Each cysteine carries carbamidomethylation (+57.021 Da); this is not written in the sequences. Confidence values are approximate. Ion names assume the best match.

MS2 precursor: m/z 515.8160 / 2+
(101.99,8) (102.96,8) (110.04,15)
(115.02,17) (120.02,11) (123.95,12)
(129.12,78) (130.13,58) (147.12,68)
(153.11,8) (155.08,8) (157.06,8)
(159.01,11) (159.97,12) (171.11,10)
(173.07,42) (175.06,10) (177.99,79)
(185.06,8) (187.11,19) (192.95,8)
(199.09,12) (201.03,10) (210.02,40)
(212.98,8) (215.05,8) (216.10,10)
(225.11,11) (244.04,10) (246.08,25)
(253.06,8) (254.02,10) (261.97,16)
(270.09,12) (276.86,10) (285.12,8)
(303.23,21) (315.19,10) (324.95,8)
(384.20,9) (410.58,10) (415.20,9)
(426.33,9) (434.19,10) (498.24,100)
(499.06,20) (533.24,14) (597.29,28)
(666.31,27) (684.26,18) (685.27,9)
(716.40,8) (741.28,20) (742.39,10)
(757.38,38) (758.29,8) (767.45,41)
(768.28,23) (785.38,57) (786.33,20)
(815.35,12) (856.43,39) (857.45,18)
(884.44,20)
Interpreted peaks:
y1 +K	147.12
y2 +V	246.08
y6	716.40
y7 +V	815.35
b2 +KS	216.10
b3 +V	315.19
b6 +QQL	684.26
b7 +T	785.38
b8 +V	884.44
y1-H2O	129.12
b2-NH3	199.09
b6-H2O	666.31
b7-H2O	767.45
a4	415.20
b6 iso1	685.27
b7-H2O iso1	768.28
b7 iso1	786.33
Suggested sequence: KSVQQLTVK (confidence 0.85) or NEKAKLTVK (confidence 0.15)
More than one peptide fits the precursor and some of the fragments.
Modified residues: none | Theoretical neutral mass: 1029.6182 Da | Error: -0.8 ppm | Explained intensity: 34% | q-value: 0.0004 | Neutral mass: 1029.617 Da | Order not fixed by the main ion series: K1-S2, Q4-L6

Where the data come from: Digestion enzyme: trypsin. Fragmentation method: HCD. Fragment masses are of low resolution, good to about 0.5 m/z.